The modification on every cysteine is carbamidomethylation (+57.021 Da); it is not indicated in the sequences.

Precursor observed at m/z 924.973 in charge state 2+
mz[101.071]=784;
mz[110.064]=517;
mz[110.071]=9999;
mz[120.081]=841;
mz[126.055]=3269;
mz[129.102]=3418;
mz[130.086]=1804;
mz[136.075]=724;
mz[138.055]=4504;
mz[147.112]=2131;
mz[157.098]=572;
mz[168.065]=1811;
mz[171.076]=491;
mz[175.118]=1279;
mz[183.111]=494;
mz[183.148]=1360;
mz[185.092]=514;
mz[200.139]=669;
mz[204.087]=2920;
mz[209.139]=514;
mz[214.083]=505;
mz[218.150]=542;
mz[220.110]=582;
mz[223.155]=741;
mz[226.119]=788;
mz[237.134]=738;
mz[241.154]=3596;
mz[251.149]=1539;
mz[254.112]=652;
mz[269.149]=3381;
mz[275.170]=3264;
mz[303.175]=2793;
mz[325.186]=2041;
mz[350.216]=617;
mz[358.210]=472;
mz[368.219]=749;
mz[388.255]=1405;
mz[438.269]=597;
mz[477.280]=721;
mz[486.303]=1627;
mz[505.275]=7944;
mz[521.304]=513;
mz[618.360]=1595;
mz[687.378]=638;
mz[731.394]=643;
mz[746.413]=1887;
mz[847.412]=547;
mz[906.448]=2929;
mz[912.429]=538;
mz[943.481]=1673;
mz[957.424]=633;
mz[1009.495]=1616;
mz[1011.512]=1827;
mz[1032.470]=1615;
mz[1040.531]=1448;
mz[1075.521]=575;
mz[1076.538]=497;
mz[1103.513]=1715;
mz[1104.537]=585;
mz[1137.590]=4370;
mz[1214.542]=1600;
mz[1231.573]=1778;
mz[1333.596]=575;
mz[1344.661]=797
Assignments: 110.071: immonium H; 505.275: b4; 241.154: a2; 129.102: y1-H2O; 269.149: b2; 275.170: y3; 147.112: y1; 746.413: b6; 130.086: y1-NH3; 1231.573: y12; 1103.513: y11; 1032.470: y10; 1214.542: y12-NH3; 618.360: b5; 251.149: HI internal; 388.255: y4; 1344.661: y13; 101.071: immonium Q; 368.219: b3; 223.155: HI-CO internal; 237.134: VH internal; 477.280: a4; 200.139: y2-H2O; 687.378: y7; 350.216: IVH internal; 847.412: y8; 218.150: y2; 209.139: VH-CO internal
Sequence: (+26.02)-EIVHIQAGQCGNQIGAK (tentative) or (+26.02)-EIVHLQAGQCGNQIGAK (tentative)
The sequence fits with Ile and with Leu.
Neutral mass: 1847.931 Da

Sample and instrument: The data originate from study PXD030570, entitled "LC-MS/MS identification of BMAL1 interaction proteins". The sample comes from Homo sapiens. The peptides result from digestion with trypsin. Measured on Q Exactive (HCD).